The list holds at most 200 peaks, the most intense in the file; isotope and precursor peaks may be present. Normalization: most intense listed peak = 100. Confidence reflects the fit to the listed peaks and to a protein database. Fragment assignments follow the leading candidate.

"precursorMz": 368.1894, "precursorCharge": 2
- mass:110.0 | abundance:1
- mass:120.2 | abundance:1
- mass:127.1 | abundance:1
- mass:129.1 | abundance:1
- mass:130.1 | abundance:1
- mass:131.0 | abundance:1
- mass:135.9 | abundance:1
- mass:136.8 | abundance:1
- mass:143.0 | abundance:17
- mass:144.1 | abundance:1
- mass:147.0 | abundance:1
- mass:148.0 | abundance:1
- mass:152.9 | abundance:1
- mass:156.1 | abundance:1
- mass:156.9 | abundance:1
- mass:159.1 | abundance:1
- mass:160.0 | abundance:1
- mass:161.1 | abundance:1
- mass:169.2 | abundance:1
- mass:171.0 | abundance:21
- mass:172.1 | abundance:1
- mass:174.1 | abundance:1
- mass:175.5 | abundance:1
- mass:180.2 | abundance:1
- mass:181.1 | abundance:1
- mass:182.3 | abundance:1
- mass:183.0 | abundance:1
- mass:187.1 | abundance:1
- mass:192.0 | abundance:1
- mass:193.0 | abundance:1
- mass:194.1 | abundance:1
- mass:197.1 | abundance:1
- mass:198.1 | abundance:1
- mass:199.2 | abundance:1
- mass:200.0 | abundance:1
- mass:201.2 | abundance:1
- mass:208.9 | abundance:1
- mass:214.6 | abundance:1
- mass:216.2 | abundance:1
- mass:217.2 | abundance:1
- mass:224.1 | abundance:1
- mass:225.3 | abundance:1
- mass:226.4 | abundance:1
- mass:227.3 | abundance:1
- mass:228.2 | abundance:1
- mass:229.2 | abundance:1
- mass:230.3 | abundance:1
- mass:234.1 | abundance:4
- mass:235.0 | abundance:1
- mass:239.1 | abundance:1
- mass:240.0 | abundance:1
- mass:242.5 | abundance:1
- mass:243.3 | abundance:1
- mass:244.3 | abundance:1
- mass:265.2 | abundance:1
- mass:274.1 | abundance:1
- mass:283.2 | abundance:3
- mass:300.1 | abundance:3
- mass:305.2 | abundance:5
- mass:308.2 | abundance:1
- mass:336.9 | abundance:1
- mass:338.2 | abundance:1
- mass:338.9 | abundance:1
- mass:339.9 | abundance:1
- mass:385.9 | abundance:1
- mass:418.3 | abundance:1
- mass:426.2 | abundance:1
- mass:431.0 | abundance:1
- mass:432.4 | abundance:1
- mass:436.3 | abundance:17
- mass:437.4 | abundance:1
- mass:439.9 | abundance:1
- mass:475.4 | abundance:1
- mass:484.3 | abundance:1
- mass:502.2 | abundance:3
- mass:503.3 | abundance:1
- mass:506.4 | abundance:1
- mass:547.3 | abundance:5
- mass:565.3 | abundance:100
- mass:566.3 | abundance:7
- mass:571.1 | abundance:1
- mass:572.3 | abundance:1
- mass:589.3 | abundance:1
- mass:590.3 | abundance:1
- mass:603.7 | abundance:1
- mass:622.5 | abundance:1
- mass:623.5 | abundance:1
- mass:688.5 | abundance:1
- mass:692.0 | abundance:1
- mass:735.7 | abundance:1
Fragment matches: {"143.0": "a2", "171.0": "b2", "234.1": "y2", "300.1": "b3", "305.2": "y3", "436.3": "y4", "437.4": "y4 isotope", "502.2": "b5", "503.3": "b5 isotope", "547.3": "y5-H2O", "565.3": "y5", "566.3": "y5 isotope"}
Candidate peptides:
1) GLEMASK (very high, 99%)
Modifications: none; Elemental formula: C30H54N8O11S; Calculated mass: 734.3633 Da; Mass error: +1.3 ppm; Matched intensity: 87%; Source protein: Flagellin (hag, P02968); Observed mass: 734.364 Da

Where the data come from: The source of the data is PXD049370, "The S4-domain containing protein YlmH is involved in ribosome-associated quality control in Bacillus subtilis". This sample is of Bacillus subtilis subsp. subtilis str. 168 origin. Recorded for this sample: strain: 168; material: cells; medium: LB; extract: anti-FLAG affinity pull-down, in-gel tryptic digest. Peptides were generated by digestion with trypsin. Instrument of acquisition: Q Exactive Plus. Low-resolution MS/MS; allow 0.5 m/z on fragment masses.